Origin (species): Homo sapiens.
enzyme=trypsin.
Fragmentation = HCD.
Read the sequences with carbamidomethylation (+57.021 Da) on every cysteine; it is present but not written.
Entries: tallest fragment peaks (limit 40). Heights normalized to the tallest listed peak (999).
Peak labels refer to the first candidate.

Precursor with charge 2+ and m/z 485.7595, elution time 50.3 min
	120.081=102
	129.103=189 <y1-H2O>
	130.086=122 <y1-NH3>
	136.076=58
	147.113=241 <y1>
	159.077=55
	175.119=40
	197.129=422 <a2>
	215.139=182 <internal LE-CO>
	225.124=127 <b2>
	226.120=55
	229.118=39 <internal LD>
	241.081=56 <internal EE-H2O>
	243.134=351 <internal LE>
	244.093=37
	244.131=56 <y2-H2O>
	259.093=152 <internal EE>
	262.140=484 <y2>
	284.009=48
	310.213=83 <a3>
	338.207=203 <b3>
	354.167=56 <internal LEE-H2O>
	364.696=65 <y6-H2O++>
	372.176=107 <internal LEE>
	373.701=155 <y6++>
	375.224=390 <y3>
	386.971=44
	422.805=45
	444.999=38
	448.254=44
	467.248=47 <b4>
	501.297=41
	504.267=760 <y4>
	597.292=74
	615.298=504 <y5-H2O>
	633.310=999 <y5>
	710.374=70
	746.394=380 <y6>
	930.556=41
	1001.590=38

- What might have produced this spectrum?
  [-17.0265]-QLLEELDK (firm)